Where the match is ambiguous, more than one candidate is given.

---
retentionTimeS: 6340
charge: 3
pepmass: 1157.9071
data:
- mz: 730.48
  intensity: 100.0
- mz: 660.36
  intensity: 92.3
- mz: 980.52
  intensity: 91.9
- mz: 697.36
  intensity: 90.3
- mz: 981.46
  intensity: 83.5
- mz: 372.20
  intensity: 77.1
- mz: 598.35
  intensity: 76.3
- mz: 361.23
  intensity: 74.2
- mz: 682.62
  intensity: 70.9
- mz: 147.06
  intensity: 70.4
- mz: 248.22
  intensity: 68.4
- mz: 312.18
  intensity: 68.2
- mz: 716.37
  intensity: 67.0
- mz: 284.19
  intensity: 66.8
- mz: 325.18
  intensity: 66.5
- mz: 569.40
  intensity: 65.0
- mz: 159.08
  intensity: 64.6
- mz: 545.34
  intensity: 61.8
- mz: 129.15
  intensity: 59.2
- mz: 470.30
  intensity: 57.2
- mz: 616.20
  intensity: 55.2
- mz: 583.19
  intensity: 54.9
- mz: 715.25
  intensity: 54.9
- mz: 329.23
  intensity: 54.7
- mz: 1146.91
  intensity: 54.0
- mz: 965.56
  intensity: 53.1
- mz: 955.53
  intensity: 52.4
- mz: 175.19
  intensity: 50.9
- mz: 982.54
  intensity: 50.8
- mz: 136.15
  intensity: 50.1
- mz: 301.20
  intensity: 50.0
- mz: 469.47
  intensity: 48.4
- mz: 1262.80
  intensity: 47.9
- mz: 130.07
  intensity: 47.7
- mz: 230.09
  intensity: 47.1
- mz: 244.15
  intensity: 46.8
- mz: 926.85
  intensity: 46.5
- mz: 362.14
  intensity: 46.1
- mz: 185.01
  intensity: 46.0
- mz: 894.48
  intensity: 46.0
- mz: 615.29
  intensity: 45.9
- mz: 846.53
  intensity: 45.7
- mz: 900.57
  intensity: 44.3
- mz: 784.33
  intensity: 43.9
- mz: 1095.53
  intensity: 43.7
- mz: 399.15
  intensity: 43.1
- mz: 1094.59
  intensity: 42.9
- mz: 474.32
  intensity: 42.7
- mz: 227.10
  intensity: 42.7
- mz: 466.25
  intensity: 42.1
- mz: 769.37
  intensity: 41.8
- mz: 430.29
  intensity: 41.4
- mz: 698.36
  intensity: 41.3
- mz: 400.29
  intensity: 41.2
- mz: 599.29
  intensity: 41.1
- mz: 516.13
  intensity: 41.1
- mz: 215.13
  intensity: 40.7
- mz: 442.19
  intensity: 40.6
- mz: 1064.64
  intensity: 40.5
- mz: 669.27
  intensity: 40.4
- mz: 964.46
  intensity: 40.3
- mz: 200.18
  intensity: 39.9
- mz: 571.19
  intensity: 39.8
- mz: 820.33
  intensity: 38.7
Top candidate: VDNAAGGFSYVVPEGWQVSDATQLSYGQALLTK
Reliability: 90%
Other possibilities: n/a
Chemical formula: C156H235N39O51; Calculated mass: 3470.6994 Da; Precursor mass error: +0.0 ppm; Cleavages seen: 10 of 32; Protein's organism: Mycolicibacterium smegmatis; Neutral mass: 3470.699 Da
Labelled peaks:
136.15  imm Y
147.06  y1
159.08  imm W
215.13  b2
248.22  y2
301.20  a3
329.23  b3
361.23  y3
474.32  y4
545.34  y5
730.48  y7
980.52  y9
1146.91  y21 2+

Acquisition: Organism: Mycolicibacterium smegmatis. Sample conditions: material: whole cells; medium: Middlebrook 7H9; time: mid-exponential phase (OD600 0.8); genotype: nagA deletion mutant. The protease here was trypsin. MS used: Orbitrap Fusion. Expect fragment mass errors of up to 0.5 m/z.